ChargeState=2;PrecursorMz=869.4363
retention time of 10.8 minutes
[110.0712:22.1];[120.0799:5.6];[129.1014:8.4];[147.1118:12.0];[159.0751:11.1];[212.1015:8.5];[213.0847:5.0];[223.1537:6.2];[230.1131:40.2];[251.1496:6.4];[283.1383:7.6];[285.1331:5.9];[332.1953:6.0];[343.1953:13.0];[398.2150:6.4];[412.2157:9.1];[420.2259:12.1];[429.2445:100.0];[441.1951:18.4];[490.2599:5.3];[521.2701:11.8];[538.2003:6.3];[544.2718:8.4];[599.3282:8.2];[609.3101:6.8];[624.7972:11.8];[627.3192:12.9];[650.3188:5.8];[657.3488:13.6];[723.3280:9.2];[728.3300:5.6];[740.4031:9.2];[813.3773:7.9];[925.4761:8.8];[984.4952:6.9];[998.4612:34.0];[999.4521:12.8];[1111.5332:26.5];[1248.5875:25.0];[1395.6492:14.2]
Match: SAALFHLGQYETC(+57.02)LK
Assignment confidence: confident
Calculated monoisotopic mass: 1736.8556 Da; Precursor error: +1.4 ppm; Share of listed intensity explained: 63%; Bond coverage: 11 of 14; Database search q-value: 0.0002; Order not fixed by the main ion series: S1-A2, G8-Q9, C13-L14
Labelled peaks:
b3 230.11
y8 998.46
y9 1111.53
y10 1248.59
immonium H 110.07
y11 1395.65
b4 343.20
b6 627.32
y3 420.23
y1 147.11
y10²⁺ 624.80
y4 521.27
b2 159.08
b7 740.40
b9 925.48
b3-H2O 212.10
y1-H2O 129.10
a6 599.33
y6 813.38
b11²⁺ 609.31
int(HL) 251.15
int(LFH) 398.22
int(HL-CO) 223.15
int(ALF) 332.20
int(FH) 285.13
y5 650.32
immonium F 120.08
b5 490.26

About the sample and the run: Enzyme used for proteolysis: trypsin. Spectra were acquired on Orbitrap Fusion Lumos.